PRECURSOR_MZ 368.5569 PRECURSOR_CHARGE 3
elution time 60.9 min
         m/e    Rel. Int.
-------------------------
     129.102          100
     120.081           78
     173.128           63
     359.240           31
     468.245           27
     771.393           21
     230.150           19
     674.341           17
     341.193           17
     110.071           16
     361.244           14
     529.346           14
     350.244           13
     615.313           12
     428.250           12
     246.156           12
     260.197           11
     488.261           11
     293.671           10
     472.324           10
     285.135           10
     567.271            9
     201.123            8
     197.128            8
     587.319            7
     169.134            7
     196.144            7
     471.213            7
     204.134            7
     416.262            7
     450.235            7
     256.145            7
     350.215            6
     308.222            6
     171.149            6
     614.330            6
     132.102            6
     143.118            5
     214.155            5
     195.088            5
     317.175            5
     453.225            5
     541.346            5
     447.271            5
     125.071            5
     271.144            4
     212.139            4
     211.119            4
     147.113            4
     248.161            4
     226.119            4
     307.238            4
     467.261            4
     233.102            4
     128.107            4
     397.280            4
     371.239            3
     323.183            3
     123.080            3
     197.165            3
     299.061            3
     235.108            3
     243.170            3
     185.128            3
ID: KLADFGLARI
How sure: 0.35
Close rivals: KIADFGLARL, probability 0.20; KLADFGLARL, probability 0.20; KIADFGLARI, probability 0.20
Mass alone cannot separate the I and L versions.
Explained peaks (best match): 120.08 immonium F | 132.10 y1 | 359.24 y3 | 428.25 b4 | 472.32 y4 | 529.35 y5 | 614.33 b6-18 | 615.31 b6-17
Apparently also in the isolation window: SLMPWFHGK [z=3] - 147.11 y1 | 201.12 b2 | 204.13 y2 | 341.19 y3 | 488.26 y4 | 674.34 y5 | 771.39 y6

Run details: The sample was taken from Homo sapiens. The sample: material: lung tumor tissue; clinical group: non-small cell lung carcinoma; extract: MHC class I immunoprecipitation (W6/32), eluted peptides. The peptides were not produced by a protease digestion step. The peptides were measured on orbitrap.